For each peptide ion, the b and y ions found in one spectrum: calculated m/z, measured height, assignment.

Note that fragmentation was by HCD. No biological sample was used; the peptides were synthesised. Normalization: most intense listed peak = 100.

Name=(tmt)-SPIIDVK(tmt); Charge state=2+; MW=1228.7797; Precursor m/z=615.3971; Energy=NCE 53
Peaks
317.202=100 <b1>
376.276=55 <y1>
414.255=11 <b2>
475.344=50 <y2>
527.339=24 <b3>
590.371=12 <y3>
640.423=4 <b4>
703.455=6 <y4>
755.450=11 <b5>
816.539=1 <y5>

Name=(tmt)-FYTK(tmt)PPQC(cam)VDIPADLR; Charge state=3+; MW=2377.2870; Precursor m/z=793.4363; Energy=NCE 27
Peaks
175.119=4 <y1>
288.203=100 <y2>
377.239=4 <b1>
499.807=13 <b4^2>
540.302=2 <b2>
548.334=1 <b5^2>
571.320=3 <y5>
641.350=2 <b3>
660.889=6 <b7^2>
684.404=16 <y6>
690.851=7 <y12^2>
740.905=4 <b8^2>
790.439=5 <b9^2>
799.431=2 <y7>
847.952=39 <b10^2>
869.480=2 <y13^2>
898.499=1 <y8>
904.495=25 <b11^2>
920.003=2 <y14^2>
988.539=1 <b13^2>
998.608=7 <b4>
1001.535=4 <y15^2>
1046.053=95 <b14^2>
1058.530=2 <y9>
1102.595=2 <b15^2>
1283.641=2 <y11>
1380.694=4 <y12>

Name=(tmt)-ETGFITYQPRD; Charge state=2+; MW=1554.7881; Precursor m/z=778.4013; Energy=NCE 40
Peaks
359.213=65 <b1>
387.199=42 <y3>
460.260=21 <b2>
515.257=6 <y4>
517.282=39 <b3>
664.350=100 <b4>
678.321=15 <y5>
711.883=8 <b10^2>
777.434=55 <b5>
878.482=43 <b6>
892.452=12 <y7>
1039.521=6 <y8>
1041.545=12 <b7>
1096.542=13 <y9>
1169.604=9 <b8>
1197.590=24 <y10>

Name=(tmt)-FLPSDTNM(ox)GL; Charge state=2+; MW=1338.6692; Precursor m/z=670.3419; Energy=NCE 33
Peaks
132.102=6 <y1>
189.123=6 <y2>
336.159=28 <y3>
377.239=30 <b1>
450.202=5 <y4>
490.323=100 <b2>
674.407=25 <b4>
789.434=63 <b5>
850.361=4 <y8>
890.482=25 <b6>
1004.525=42 <b7>
1151.560=5 <b8>

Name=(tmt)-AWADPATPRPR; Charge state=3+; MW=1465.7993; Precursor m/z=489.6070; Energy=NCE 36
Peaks
175.119=32 <y1>
214.640=1 <y3^2>
263.166=18 <y4^2>
272.172=1 <y2>
301.207=14 <b1>
313.690=7 <y5^2>
349.209=1 <y6^2>
397.735=84 <y7^2>
428.273=5 <y3>
487.287=11 <b2>
525.326=21 <y4>
558.324=13 <b3>
626.373=9 <y5>
646.851=2 <b10^2>
673.351=100 <b4>
697.410=6 <y6>
770.403=2 <b5>
794.463=4 <y7>
841.441=5 <b6>

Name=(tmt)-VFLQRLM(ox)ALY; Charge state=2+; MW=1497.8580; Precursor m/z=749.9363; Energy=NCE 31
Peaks
182.081=8 <y1>
295.165=10 <y2>
329.239=49 <b1>
366.202=2 <y3>
437.279=20 <b5^2>
476.307=19 <b2>
493.821=7 <b6^2>
513.238=1 <y4>
567.339=12 <b7^2>
589.391=21 <b3>
602.857=28 <b8^2>
659.399=68 <b9^2>
717.450=100 <b4>
782.423=3 <y6>
873.551=5 <b5>
910.482=5 <y7>
986.635=2 <b6>
1023.566=9 <y8>
1170.634=36 <y9>
1204.707=2 <b8>

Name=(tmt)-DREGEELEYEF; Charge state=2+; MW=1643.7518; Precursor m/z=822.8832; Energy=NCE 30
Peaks
166.086=11 <y1>
295.129=4 <y2>
345.197=10 <b1>
408.706=9 <b5^2>
458.192=3 <y3>
473.227=31 <b6^2>
501.298=3 <b2>
529.769=17 <b7^2>
594.291=100 <b8^2>
630.341=2 <b3>
675.822=45 <b9^2>
740.344=75 <b10^2>
816.405=3 <b5>
945.448=6 <b6>
1058.532=4 <b7>
1187.574=15 <b8>
1300.569=2 <y10>
1350.637=4 <b9>
1479.680=1 <b10>

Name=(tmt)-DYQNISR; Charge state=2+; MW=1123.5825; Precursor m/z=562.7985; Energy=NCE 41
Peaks
175.119=72 <y1>
262.151=13 <y2>
345.197=49 <b1>
375.235=7 <y3>
489.278=9 <y4>
508.260=44 <b2>
617.337=10 <y5>
636.319=71 <b3>
750.362=100 <b4>
780.400=91 <y6>
863.446=10 <b5>

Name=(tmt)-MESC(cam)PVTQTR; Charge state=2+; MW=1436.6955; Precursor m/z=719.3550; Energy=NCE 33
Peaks
175.119=65 <y1>
276.167=13 <y2>
361.211=56 <b1>
404.225=10 <y3>
490.253=64 <b2>
505.273=13 <y4>
577.285=27 <b3>
604.341=3 <y5>
701.394=51 <y6>
737.316=100 <b4>
834.369=8 <b5>
861.425=15 <y7>
933.437=45 <b6>
948.457=45 <y8>
1034.485=20 <b7>
1077.499=41 <y9>
1162.543=10 <b8>
1263.591=11 <b9>

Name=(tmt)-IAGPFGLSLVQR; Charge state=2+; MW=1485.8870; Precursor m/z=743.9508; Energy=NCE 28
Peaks
175.119=31 <y1>
303.178=5 <y2>
343.254=100 <b1>
402.246=4 <y3>
414.291=58 <b2>
471.313=38 <b3>
515.330=4 <y4>
602.362=6 <y5>
715.434=20 <b5>
772.456=14 <b6>
885.540=9 <b7>
972.572=6 <b8>
1016.589=19 <y9>
1073.610=38 <y10>
1085.656=8 <b9>
1144.647=63 <y11>
1184.724=11 <b10>
1312.783=9 <b11>

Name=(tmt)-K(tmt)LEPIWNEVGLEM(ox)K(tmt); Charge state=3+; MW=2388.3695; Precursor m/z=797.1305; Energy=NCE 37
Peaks
262.159=1 <y2^2>
294.218=8 <b1^2>
326.681=2 <y3^2>
350.760=10 <b2^2>
376.276=31 <y1>
383.223=1 <y4^2>
411.733=1 <y5^2>
415.281=75 <b3^2>
461.267=2 <y6^2>
463.807=68 <b4^2>
520.349=100 <b5^2>
523.311=17 <y2>
587.428=18 <b1>
613.389=43 <b6^2>
652.354=18 <y3>
670.411=81 <b7^2>
700.512=11 <b2>
734.932=96 <b8^2>
765.438=7 <y4>
784.466=16 <b9^2>
812.977=20 <b10^2>
822.459=32 <y5>
829.555=40 <b3>
869.519=3 <b11^2>
921.528=9 <y6>
926.608=8 <b4>
934.040=2 <b12^2>
1039.692=26 <b5>
1050.570=4 <y7>
1164.613=5 <y8>
1225.771=5 <b6>
1339.814=4 <b7>
1350.693=3 <y9>
1468.856=4 <b8>
1567.925=1 <b9>

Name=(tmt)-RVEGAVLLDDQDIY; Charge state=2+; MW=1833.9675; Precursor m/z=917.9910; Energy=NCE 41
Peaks
182.081=20 <y1>
386.271=23 <b1>
477.800=100 <b7^2>
485.340=8 <b2>
534.342=21 <b8^2>
591.856=85 <b9^2>
614.382=30 <b3>
649.369=67 <b10^2>
671.404=7 <b4>
713.399=15 <b11^2>
742.441=52 <b5>
770.912=36 <b12^2>
841.509=76 <b6>
954.593=46 <b7>
1067.677=8 <b8>
1182.704=20 <b9>
1297.731=18 <b10>

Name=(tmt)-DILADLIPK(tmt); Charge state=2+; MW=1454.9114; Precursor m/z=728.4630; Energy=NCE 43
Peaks
345.197=59 <b1>
376.276=14 <y1>
458.281=30 <b2>
473.328=100 <y2>
571.365=20 <b3>
586.413=5 <y3>
642.402=9 <b4>
699.497=3 <y4>
757.429=63 <b5>
814.524=2 <y5>
870.513=19 <b6>
885.561=2 <y6>
983.597=5 <b7>